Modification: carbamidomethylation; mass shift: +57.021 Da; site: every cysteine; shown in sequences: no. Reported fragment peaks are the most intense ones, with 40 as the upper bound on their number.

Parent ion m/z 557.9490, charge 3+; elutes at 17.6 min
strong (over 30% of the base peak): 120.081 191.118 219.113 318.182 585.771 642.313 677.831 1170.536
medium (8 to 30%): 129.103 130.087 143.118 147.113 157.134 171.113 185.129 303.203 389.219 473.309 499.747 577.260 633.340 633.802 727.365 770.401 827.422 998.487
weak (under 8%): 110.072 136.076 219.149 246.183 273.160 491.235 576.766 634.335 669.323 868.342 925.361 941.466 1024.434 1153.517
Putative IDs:
  AFVAIGDGNGHCGLGVK (confident, 99%)
Calculated mass: 1670.8199 Da | Matched intensity: 95% | Bonds covered: 13 of 16 | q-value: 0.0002 | Protein: Small ribosomal subunit protein uS5 (PF3D7_1447000, Q8IL02) | Species: Plasmodium falciparum | Observed mass: 1670.825 Da
Ion assignments:
  147.11 y1+
  246.18 y2+
  303.20 y3+
  473.31 y5+
  633.34 y6+
  770.40 y7+
  827.42 y8+
  941.47 y9+
  998.49 y10+
  499.75 y10++
  1170.54 y12+
  585.77 y12++
  642.31 y13++
  677.83 y14++
  727.37 y15++
  219.11 b2+
  318.18 b3+
  389.22 b4+
  129.10 y1-H2O+
  130.09 y1-NH3+
  491.24 y10-NH3++
  1153.52 y12-NH3+
  576.77 y12-H2O++
  577.26 y12-NH3++
  633.80 y13-NH3++
  669.32 y14-NH3++
  191.12 a2+
  143.12 internal VA-CO
  157.13 internal AI-CO
  171.11 internal VA
  185.13 internal AI
  110.07 Imm-H
  120.08 Imm-F

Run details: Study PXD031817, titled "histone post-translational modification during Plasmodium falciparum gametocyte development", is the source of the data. The sample analysed here came from Plasmodium falciparum 3D7. Experimental condition: strain: 3D7; material: gametocytes; extract: acid-extracted histones, in-gel digest. The digest was prepared with trypsin. Spectra from Q Exactive Plus.